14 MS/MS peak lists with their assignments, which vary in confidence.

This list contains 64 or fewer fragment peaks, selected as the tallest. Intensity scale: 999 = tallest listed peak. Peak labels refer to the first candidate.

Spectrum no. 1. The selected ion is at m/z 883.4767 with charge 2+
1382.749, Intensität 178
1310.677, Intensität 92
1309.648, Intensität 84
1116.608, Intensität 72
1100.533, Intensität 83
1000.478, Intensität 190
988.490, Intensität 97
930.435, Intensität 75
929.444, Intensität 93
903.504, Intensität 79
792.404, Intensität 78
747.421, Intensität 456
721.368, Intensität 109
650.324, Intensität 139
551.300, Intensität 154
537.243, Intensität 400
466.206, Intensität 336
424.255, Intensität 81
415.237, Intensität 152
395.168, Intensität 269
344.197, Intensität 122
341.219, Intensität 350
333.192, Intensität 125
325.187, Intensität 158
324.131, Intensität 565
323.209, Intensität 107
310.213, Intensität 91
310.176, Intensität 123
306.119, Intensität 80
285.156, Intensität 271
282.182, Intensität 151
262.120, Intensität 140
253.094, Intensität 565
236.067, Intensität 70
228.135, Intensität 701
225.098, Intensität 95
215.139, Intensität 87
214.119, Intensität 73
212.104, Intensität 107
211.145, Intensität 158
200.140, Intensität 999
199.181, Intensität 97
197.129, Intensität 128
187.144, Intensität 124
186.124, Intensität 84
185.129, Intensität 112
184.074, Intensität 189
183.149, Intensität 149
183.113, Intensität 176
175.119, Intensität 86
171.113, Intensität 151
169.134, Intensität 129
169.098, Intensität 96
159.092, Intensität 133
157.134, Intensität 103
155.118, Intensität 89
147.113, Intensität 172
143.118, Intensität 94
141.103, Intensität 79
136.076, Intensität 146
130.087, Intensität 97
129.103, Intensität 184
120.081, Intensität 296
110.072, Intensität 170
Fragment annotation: 175.119 y1; 988.490 y8; 1382.749 y12; 171.113 b2; 285.156 b3; 143.118 a2; 110.072 H immonium; 136.076 Y immonium
Putative IDs:
  GLNVPALISLEHSYPR, 50%
  AAAAGGPPPGSRRGPPPPR, 15%

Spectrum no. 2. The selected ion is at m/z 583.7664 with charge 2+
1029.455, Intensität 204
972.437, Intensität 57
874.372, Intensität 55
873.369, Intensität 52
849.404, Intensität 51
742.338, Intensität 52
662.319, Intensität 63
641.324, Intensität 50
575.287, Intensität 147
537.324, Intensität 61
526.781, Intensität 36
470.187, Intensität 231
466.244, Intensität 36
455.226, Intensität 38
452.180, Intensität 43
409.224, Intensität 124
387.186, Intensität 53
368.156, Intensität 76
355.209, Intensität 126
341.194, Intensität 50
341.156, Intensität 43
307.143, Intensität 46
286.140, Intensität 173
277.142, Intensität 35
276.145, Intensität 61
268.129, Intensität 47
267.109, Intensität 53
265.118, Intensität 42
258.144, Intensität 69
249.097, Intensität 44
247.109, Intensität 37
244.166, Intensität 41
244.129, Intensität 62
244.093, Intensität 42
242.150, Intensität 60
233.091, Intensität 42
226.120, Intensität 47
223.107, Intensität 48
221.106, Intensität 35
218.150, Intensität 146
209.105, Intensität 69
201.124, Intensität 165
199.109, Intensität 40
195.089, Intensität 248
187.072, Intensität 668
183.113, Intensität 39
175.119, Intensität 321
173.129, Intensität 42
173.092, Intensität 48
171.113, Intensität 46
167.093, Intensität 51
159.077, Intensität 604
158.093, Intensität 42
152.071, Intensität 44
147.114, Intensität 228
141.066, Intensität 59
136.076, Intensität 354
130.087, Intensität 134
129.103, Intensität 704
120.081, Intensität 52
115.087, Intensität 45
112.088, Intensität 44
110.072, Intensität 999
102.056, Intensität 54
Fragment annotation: 175.119 y1; 742.338 y6; 873.369 y7; 972.437 y8; 1029.455 y9; 195.089 b2; 158.093 y1-NH3; 276.145 b3-H2O; 167.093 a2; 102.056 E immonium; 110.072 H immonium; 112.088 R-NH3 immonium; 136.076 Y immonium; 874.372 y7 isotope
Putative IDs:
  HGVMYSSTER, 99%

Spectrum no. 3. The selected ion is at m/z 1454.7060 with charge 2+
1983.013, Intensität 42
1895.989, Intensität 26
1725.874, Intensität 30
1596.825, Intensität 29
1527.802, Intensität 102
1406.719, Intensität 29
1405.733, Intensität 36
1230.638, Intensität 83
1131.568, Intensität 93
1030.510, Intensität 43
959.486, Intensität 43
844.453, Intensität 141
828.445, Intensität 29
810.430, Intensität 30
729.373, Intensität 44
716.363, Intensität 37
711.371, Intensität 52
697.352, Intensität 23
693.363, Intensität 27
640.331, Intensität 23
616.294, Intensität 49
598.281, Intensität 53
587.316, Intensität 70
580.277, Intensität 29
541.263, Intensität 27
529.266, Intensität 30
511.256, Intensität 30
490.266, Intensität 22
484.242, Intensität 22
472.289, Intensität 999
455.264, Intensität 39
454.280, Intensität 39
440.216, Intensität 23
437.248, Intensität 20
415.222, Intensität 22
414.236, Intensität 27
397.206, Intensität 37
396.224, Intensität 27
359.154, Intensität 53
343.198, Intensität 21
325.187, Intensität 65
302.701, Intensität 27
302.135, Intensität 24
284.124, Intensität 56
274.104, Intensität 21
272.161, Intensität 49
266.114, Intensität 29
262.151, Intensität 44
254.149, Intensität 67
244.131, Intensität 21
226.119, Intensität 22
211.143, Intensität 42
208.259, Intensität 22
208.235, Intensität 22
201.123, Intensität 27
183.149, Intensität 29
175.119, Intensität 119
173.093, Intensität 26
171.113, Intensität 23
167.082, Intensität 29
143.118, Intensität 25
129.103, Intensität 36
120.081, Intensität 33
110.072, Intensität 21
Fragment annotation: 175.119 y1; 262.151 y2; 472.289 y4; 587.316 y5; 716.363 y6; 844.453 y7; 959.486 y8; 1030.510 y9; 1131.568 y10; 1230.638 y11; 1527.802 y14; 171.113 b2; 272.161 b3; 343.198 b4; 414.236 b5; 529.266 b6; 616.294 b7; 729.373 b8; 828.445 b9; 454.280 y4-H2O; 455.264 y4-NH3; 1596.825 y15-H3PO4; 1725.874 y16-H3PO4; 1895.989 y18-H3PO4; 1983.013 y19-H3PO4; 254.149 b3-H2O; 325.187 b4-H2O; 396.224 b5-H2O; 511.256 b6-H2O; 598.281 b7-H2O; 711.371 b8-H2O; 810.430 b9-H2O; 143.118 a2; 1405.733 prec-H3PO4++; 173.093 int(TA); 183.149 int(PL-CO); 201.123 int(SL); 211.143 int(PL); 244.131 int(DK); 274.104 int(ADS); 359.154 int(TAAD); 415.222 int(DSLV)
Putative IDs:
  GLTAADSLVSGLES[Phospho]PSIVTADKEDPLSR, 95%

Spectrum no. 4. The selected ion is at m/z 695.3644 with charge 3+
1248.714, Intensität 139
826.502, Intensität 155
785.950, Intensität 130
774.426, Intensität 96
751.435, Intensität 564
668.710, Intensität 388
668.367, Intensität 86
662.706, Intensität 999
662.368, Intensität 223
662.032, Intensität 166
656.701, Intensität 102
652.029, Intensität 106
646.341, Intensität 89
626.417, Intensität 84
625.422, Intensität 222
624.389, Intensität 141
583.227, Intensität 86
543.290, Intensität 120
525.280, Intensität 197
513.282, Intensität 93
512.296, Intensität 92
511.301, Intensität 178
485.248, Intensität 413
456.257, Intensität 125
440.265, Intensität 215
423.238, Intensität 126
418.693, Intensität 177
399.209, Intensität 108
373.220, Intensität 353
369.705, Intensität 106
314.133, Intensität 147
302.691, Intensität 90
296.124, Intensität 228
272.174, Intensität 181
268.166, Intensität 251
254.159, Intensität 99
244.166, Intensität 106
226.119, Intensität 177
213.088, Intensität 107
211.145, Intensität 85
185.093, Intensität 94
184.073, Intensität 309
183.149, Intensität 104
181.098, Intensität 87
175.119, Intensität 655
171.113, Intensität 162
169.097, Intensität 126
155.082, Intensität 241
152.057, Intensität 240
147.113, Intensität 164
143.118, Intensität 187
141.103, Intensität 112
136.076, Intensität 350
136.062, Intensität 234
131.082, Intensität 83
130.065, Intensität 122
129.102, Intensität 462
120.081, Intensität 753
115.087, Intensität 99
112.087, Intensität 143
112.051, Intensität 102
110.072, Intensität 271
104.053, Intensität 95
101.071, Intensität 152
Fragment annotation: 175.119 y1; 440.265 y4; 511.301 y5; 624.389 y6; 1248.714 y13; 751.435 y15++; 583.227 b5; 418.693 b7++; 423.238 y4-NH3; 785.950 y16-H3PO4++; 485.248 b5-H3PO4; 369.705 b7-H3PO4++; 646.341 b13-H3PO4++; 131.082 a2; 662.706 prec-H3PO4+++; 101.071 Q immonium; 112.087 R-NH3 immonium
Putative IDs:
  SATRS[Phospho]PRPGSLAQAIAPPAR, 90%

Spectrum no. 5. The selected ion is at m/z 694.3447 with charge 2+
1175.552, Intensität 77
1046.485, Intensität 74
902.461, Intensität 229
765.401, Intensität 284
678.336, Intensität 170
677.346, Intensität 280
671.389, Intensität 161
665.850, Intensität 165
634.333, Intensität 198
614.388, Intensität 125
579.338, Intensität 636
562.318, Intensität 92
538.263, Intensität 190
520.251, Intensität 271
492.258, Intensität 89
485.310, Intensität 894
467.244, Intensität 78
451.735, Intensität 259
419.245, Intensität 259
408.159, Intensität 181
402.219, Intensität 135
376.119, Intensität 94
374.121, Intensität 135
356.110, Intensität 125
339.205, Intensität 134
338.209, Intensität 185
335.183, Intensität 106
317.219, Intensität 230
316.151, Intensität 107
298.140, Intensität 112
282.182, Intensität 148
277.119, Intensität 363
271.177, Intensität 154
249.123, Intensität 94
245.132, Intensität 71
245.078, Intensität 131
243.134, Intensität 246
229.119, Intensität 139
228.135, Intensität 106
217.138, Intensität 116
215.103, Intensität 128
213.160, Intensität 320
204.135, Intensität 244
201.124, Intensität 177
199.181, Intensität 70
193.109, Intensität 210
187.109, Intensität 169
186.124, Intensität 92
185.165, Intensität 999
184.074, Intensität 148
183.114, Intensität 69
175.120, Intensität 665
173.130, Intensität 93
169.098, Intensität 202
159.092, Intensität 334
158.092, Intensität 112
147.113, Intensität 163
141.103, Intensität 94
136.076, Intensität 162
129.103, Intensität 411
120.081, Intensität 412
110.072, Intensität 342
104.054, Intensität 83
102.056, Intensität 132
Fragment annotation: 147.113 y1; 204.135 y2; 317.219 y3; 485.310 y5; 671.389 y6; 1175.552 y10; 213.160 b2; 129.103 y1-H2O; 186.124 y2-H2O; 187.109 y2-NH3; 185.165 a2; 282.182 int(PAL); 339.205 int(PALG); 356.110 int(EDE-H2O); 374.121 int(EDE); 376.119 int(DEM); 102.056 E immonium; 104.054 M immonium; 159.092 W immonium
Putative IDs:
  LVEDEMWPALGK, 90%

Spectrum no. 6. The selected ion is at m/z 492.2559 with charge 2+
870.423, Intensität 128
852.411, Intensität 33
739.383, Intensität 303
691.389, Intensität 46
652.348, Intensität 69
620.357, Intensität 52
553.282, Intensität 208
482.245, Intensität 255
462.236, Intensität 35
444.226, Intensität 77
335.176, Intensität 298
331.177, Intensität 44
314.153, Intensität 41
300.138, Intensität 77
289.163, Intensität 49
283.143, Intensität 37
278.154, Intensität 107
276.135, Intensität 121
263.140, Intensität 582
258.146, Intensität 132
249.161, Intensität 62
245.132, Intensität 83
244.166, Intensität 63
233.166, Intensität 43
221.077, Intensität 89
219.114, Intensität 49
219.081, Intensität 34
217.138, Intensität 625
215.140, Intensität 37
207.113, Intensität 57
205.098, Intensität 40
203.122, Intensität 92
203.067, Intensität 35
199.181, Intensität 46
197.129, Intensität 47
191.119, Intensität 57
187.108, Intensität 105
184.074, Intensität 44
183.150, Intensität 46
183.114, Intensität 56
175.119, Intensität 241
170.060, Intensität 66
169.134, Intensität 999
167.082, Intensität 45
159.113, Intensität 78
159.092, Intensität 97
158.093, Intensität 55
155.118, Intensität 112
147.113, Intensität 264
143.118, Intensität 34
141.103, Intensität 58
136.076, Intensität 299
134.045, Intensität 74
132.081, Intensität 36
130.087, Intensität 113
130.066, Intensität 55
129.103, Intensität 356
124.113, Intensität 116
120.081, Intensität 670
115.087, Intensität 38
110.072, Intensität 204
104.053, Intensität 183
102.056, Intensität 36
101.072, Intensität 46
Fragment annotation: 147.113 y1; 278.154 y2; 335.176 y3; 482.245 y4; 553.282 y5; 652.348 y6; 739.383 y7; 870.423 y8; 245.132 b2; 129.103 y1-H2O; 130.087 y1-NH3; 852.411 y8-H2O; 314.153 b3-H2O; 217.138 a2; 258.146 int(SVA); 276.135 int(AFG); 104.053 M immonium; 120.081 F immonium
Putative IDs:
  IMSVAFGMK, 99%

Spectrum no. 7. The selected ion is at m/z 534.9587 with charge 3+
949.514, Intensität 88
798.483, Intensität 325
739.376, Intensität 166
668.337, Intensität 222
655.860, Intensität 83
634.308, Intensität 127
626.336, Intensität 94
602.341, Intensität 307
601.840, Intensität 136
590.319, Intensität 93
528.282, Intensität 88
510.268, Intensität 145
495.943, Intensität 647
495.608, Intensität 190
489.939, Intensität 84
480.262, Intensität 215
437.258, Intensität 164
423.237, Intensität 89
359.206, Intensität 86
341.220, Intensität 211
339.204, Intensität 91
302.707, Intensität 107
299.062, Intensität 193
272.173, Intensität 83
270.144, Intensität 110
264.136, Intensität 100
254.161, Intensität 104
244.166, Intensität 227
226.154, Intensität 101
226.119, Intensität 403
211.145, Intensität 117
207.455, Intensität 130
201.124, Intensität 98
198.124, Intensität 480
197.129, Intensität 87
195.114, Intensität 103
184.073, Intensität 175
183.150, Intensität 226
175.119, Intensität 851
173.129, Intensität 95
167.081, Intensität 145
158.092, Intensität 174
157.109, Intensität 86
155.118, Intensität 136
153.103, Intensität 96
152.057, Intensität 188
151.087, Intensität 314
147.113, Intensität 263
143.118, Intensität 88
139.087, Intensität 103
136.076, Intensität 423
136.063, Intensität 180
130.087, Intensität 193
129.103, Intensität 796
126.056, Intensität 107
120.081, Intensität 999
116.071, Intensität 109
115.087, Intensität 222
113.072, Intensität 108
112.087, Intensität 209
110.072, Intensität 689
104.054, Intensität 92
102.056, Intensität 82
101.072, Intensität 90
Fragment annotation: 175.119 y1; 359.206 y3; 798.483 y7; 201.124 b2; 157.109 y1-H2O; 158.092 y1-NH3; 270.144 b3-H3PO4; 173.129 a2; 101.072 Q immonium; 112.087 R-NH3 immonium
Putative IDs:
  SLS[Phospho]VPQIPTLKPSR, 80%
  S[Phospho]LSVPQIPTLKPSR, 5%

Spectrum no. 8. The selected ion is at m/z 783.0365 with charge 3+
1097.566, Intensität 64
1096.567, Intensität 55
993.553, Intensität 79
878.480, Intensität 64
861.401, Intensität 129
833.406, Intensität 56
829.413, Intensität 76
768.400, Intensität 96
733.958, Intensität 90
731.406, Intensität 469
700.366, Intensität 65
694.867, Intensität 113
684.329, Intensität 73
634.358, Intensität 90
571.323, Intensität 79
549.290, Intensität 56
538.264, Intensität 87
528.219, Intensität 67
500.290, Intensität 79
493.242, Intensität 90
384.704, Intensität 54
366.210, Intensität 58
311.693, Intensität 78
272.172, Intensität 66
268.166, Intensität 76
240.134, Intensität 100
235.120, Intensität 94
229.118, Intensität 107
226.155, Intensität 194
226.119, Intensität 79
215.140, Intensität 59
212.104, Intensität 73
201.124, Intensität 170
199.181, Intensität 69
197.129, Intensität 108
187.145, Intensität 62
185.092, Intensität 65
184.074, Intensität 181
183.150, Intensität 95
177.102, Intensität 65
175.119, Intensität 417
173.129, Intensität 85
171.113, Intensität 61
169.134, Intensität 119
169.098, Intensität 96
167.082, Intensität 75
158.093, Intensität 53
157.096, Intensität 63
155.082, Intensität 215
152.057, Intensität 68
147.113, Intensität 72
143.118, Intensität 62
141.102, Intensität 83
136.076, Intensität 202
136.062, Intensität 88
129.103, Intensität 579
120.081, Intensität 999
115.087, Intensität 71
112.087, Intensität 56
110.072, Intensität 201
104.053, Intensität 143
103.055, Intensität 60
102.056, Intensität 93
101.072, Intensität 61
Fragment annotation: 175.119 y1; 634.358 y6; 731.406 y7; 366.210 y7++; 878.480 y8; 694.867 y13++; 158.093 y1-NH3; 528.219 b5-H3PO4; 861.401 b8-H3PO4; 110.072 H immonium; 112.087 R-NH3 immonium; 120.081 F immonium; 136.076 Y immonium
Putative IDs:
  S[Phospho]ASYHPHVPPTNTFPSVSVSR, 75%
  SAS[Phospho]YHPHVPPTNTFPSVSVSR, 15%

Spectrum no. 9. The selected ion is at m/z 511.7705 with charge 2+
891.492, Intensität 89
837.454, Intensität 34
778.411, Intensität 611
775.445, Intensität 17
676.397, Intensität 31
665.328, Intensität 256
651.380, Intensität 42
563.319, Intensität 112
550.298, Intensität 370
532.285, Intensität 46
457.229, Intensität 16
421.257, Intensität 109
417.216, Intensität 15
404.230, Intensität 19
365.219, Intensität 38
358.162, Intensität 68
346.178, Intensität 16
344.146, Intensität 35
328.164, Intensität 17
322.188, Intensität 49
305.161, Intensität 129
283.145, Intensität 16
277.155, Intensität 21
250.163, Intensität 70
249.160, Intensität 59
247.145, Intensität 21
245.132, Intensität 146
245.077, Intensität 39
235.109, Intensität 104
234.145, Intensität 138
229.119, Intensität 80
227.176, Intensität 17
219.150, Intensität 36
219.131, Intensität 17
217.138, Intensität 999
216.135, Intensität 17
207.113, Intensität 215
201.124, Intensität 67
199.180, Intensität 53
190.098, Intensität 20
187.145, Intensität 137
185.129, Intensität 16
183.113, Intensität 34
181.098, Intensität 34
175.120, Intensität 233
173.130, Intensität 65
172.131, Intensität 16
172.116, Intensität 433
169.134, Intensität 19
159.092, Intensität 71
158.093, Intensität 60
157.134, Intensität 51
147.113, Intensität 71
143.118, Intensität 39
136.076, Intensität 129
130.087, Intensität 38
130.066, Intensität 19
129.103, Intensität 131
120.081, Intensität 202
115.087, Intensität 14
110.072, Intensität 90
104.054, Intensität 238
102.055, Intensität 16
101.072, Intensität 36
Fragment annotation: 175.120 y1; 322.188 y2; 421.257 y3; 550.298 y4; 665.328 y5; 778.411 y6; 891.492 y7; 245.132 b2; 158.093 y1-NH3; 305.161 y2-NH3; 404.230 y3-NH3; 532.285 y4-H2O; 217.138 a2; 199.180 int(IL-CO); 201.124 int(LD-CO); 219.150 int(VF-CO); 227.176 int(IL); 229.119 int(LD); 245.077 int(DE); 247.145 int(VF); 344.146 int(DEV); 358.162 int(LDE); 457.229 int(LDEV); 102.055 E immonium; 104.054 M immonium; 120.081 F immonium
Putative IDs:
  MILDEVFR, 99%

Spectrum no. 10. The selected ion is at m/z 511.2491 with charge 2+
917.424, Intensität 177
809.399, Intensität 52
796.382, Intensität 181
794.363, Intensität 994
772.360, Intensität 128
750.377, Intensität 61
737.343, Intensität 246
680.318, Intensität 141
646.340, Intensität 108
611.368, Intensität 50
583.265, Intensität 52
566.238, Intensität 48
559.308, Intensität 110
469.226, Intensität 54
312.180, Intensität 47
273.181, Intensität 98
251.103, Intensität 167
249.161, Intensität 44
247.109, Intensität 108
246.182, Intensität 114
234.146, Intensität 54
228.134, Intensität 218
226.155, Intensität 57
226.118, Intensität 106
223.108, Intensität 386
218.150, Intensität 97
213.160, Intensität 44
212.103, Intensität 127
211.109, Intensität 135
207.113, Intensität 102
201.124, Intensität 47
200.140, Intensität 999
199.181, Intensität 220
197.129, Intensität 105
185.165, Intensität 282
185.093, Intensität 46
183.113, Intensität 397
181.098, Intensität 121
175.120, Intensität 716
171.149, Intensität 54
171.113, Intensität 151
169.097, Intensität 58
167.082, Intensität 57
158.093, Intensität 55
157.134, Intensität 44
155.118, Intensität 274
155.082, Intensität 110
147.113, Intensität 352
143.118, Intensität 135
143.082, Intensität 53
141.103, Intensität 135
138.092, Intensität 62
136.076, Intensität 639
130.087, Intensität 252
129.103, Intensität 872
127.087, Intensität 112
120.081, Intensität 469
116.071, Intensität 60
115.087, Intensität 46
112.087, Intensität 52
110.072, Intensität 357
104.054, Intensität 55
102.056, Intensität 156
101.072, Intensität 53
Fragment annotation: 175.120 y1; 469.226 y3; 583.265 y4; 680.318 y5; 737.343 y6; 794.363 y7; 228.134 b2; 158.093 y1-NH3; 566.238 y4-NH3; 211.109 b2-NH3; 200.140 a2; 212.103 int(GGP); 104.054 M immonium; 112.087 R-NH3 immonium; 136.076 Y immonium
Putative IDs:
  NLGGPNYMR, 99%

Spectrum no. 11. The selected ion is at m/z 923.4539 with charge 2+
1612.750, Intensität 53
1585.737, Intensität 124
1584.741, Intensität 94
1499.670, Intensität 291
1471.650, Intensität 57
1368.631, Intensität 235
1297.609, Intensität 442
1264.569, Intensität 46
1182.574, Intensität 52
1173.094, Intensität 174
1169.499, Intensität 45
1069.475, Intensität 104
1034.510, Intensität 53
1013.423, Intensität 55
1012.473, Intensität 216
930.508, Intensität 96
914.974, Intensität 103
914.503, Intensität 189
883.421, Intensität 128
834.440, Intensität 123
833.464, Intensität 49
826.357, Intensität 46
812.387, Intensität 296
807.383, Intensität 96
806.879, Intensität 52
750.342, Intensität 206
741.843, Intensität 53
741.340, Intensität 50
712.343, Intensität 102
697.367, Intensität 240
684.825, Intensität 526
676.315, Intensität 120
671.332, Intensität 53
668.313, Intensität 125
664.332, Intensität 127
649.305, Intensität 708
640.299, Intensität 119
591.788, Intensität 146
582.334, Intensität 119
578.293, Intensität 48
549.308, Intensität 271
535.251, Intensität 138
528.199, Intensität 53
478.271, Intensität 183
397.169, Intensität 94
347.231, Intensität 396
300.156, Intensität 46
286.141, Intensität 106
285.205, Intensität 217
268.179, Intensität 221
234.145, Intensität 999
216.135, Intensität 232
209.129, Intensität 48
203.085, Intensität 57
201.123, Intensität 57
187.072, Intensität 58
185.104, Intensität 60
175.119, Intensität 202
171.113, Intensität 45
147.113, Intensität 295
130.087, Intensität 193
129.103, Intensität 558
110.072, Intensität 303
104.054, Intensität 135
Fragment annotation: 147.113 y1; 234.145 y2; 347.231 y3; 478.271 y4; 549.308 y5; 664.332 y6; 834.440 y8; 1034.510 y10; 1264.569 y12; 285.205 b2; 582.334 b5; 697.367 b6; 812.387 b7; 883.421 b8; 1012.473 b9; 1069.475 b10; 535.251 b10++; 1182.574 b11; 591.788 b11++; 1297.609 b12; 649.305 b12++; 1368.631 b13; 684.825 b13++; 1499.670 b14; 750.342 b14++; 1612.750 b15; 806.879 b15++; 129.103 y1-H2O; 130.087 y1-NH3; 216.135 y2-H2O; 268.179 b2-NH3; 640.299 b12-H2O++; 676.315 b13-NH3++; 741.340 b14-H2O++; 741.843 b14-NH3++; 171.113 int(GL); 187.072 int(DA); 201.123 int(IS); 203.085 int(AM); 286.141 int(GLD); 300.156 int(EGL); 104.054 M immonium; 807.383 b15++ isotope
Putative IDs:
  KRPAEDDAEGLDAMISK, 99%

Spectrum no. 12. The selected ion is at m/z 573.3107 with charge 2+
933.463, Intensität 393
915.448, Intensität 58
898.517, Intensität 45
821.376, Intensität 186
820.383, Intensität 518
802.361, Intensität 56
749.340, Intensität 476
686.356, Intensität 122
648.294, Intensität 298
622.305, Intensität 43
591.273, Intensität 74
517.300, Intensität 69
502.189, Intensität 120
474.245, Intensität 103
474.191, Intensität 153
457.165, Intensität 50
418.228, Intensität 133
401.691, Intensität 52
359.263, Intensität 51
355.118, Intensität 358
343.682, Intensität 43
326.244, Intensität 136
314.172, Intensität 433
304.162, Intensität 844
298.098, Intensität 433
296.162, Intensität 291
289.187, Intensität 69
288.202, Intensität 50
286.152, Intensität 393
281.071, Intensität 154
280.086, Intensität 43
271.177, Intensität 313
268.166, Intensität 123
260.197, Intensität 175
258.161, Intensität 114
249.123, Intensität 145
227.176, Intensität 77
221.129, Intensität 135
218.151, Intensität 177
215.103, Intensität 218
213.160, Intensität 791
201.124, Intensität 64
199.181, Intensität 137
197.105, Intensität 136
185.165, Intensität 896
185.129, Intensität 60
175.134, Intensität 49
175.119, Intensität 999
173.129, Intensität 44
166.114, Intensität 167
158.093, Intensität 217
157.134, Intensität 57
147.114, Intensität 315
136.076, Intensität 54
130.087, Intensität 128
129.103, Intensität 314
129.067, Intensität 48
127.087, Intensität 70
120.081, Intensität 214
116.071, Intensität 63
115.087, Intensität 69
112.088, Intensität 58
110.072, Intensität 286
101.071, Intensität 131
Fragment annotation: 175.119 y1; 304.162 y2; 591.273 y5; 648.294 y6; 749.340 y7; 820.383 y8; 933.463 y9; 213.160 b2; 326.244 b3; 158.093 y1-NH3; 286.152 y2-H2O; 401.691 y8-H2O++; 915.448 y9-H2O; 185.165 a2; 101.071 int(GA-CO); 129.067 int(GA); 157.134 int(LA-CO); 185.129 int(LA); 199.181 int(LL-CO); 227.176 int(LL); 112.088 R-NH3 immonium
Putative IDs:
  VLLATGATDER, 99%

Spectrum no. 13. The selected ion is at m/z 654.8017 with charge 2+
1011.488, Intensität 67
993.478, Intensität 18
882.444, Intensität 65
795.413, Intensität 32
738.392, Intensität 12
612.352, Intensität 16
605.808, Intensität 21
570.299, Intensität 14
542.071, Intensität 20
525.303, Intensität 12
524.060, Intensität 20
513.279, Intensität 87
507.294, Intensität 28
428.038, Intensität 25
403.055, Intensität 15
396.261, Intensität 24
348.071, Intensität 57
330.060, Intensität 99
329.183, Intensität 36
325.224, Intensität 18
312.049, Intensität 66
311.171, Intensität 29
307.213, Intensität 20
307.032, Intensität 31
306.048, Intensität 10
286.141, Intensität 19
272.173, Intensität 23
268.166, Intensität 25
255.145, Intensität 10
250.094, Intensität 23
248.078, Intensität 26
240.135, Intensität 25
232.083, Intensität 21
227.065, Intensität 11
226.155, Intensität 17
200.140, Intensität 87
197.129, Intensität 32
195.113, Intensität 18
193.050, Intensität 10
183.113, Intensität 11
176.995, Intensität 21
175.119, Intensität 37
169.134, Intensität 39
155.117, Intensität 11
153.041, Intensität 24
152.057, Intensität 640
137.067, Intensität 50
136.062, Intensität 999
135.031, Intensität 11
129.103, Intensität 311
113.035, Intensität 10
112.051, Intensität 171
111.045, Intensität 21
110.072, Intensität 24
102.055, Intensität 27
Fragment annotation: 175.119 y1; 272.173 y2; 513.279 y5; 612.352 y6; 200.140 b2; 329.183 b3; 255.145 y2-NH3; 738.392 y8-H3PO4; 882.444 y10-H3PO4; 1011.488 y11-H3PO4; 570.299 y12-H3PO4++; 183.113 b2-NH3; 311.171 b3-H2O; 605.808 prec-H3PO4++; 102.055 E immonium
Putative IDs:
  AKESGGS[Phospho]VPGSPR, 95%

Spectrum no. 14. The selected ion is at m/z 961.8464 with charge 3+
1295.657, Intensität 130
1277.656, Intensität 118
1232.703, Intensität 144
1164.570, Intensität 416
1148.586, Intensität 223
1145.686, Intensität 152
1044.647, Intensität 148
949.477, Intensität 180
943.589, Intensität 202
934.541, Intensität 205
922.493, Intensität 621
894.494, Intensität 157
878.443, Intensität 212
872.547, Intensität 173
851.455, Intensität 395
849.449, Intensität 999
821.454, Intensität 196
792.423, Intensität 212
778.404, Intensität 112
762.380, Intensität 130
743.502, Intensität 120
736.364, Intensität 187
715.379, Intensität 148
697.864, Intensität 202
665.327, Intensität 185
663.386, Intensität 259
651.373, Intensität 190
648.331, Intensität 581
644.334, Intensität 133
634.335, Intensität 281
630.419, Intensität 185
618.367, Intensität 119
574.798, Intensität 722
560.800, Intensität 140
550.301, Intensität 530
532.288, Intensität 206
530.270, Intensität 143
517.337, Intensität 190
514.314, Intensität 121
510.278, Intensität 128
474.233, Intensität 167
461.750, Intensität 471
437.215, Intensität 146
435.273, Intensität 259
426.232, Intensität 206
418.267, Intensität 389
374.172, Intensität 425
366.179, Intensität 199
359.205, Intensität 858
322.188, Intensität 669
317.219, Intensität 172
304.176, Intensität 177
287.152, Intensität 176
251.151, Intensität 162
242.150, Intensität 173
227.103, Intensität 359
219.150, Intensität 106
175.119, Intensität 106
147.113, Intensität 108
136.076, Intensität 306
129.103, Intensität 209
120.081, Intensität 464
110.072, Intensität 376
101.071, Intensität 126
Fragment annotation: 147.113 y1; 317.219 y3; 418.267 y4; 517.337 y5; 630.419 y6; 743.502 y7; 872.547 y8; 943.589 y9; 1145.686 y11; 1232.703 y12; 304.176 b2; 514.314 b4; 651.373 b5; 851.455 b7; 426.232 b7++; 922.493 b8; 461.750 b8++; 510.278 b9++; 1148.586 b10; 574.798 b10++; 1295.657 b11; 648.331 b11++; 697.864 b12++; 762.380 b13++; 129.103 y1-H2O; 287.152 b2-NH3; 1277.656 b11-H2O; 894.494 a8; 227.103 int(PE); 251.151 int(IH); 322.188 int(IHA); 374.172 int(PEF); 101.071 Q immonium; 110.072 H immonium; 120.081 F immonium
Putative IDs:
  FRPIHAEAPEFVEQSTTAEILVTGIK, 99%

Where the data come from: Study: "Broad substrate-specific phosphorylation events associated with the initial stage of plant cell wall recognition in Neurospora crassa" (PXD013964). Sample origin: Neurospora crassa. Digestion: trypsin. The data come from Q Exactive.